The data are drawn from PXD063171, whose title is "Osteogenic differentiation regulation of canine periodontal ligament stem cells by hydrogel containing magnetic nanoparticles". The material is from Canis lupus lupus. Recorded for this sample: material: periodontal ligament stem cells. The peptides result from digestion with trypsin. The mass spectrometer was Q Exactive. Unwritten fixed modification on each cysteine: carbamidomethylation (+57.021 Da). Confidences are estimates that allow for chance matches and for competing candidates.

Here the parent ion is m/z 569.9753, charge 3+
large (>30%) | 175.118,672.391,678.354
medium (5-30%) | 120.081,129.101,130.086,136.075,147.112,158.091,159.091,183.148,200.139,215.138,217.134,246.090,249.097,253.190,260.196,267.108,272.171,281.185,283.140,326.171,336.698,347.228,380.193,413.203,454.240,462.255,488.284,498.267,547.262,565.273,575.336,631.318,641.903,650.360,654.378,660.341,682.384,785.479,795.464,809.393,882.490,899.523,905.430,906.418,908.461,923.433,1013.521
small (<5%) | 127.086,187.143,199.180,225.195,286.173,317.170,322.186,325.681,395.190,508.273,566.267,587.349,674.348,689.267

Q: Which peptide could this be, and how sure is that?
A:
1. EHLGQLMNLPLDSLK 0.99

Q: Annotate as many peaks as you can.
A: 129.10 is y(1)-H2O; 130.09 is y(1)-NH3; 147.11 is y(1); 246.09 is int MN; 249.10 is b(2)-H2O; 260.20 is y(2); 267.11 is b(2); 283.14 is b(5)(2+); 326.17 is int PLD; 336.70 is y(6)(2+); 347.23 is y(3); 380.19 is b(3); 413.20 is int PLDS; 462.26 is y(4); 547.26 is b(5)-H2O; 565.27 is b(5); 575.34 is y(5); 650.36 is a(6); 654.38 is y(6)-H2O; 660.34 is b(6)-H2O; 672.39 is y(6); 678.35 is b(6); 785.48 is y(7); 809.39 is b(7); 882.49 is y(8)-NH3; 899.52 is y(8); 905.43 is b(8)-H2O; 906.42 is b(8)-NH3; 923.43 is b(8); 1013.52 is y(9)-NH3